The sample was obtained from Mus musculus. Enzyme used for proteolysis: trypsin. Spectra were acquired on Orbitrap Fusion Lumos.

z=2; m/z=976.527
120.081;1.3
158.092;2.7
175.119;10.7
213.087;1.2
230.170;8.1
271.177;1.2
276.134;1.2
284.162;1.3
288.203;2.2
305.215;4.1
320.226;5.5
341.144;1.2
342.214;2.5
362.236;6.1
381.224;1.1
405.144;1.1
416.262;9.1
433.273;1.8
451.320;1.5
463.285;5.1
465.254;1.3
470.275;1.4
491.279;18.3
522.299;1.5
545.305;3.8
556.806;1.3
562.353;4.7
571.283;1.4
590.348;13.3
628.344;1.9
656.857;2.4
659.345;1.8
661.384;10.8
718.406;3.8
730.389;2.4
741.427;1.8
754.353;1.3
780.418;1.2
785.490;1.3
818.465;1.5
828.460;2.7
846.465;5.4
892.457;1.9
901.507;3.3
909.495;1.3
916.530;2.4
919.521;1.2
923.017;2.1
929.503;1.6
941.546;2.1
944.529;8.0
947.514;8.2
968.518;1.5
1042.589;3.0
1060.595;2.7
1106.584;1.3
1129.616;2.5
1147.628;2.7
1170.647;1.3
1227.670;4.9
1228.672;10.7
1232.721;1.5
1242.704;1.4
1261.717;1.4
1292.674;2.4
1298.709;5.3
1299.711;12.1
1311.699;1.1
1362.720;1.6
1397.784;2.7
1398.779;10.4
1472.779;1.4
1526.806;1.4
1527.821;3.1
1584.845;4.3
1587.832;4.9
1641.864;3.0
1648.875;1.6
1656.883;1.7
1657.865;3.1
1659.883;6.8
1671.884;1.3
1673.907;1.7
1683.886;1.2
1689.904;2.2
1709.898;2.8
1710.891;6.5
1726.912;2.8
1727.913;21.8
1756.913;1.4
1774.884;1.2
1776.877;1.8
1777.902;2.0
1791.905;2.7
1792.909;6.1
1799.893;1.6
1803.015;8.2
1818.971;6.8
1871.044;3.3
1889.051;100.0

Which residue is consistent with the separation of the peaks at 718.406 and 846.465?
gap=128.059; residue=glutamine (Q); residue mass=128.059

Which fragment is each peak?
  175.119 y1 +R
  288.203 y2 +L
  416.262 y3 +Q
  545.305 y4 +E
  892.457 y7 +SLM(+15.99)
  1106.584 y9 +TL
  362.236 b1 +(+304.21)-G
  491.279 b2 +E
  590.348 b3 +V
  661.384 b4 +A
  718.406 b5 +G
  846.465 b6 +Q
  947.514 b7 +T
  1060.595 b8 +L
  1147.628 b9 +S
  158.092 y1-NH3
  271.177 y2-NH3
  628.344 y5-CH4SO
  741.427 y6-CH4SO
  941.546 y8-CH4SO
  1170.647 y10-CH4SO
  1227.670 y11-CH4SO
  1298.709 y12-CH4SO
  1397.784 y13-CH4SO
  828.460 b6-H2O
  929.503 b7-H2O
  1042.589 b8-H2O
  1129.616 b9-H2O
  1242.704 b10-H2O
  463.285 a2
  562.353 a3
  818.465 a6
  919.521 a7
  944.529 p-CH4SO^2
  405.144 M(+15.99)EQ internal
  305.215 tag ion

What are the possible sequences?
(+304.21)-GEVAGQTLSLM(+15.99)EQLR (99%)

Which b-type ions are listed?
b1, b2, b3, b4, b5, b6, b7, b8 and b9.

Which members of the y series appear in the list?
y1, y2, y3, y4, y7 and y9.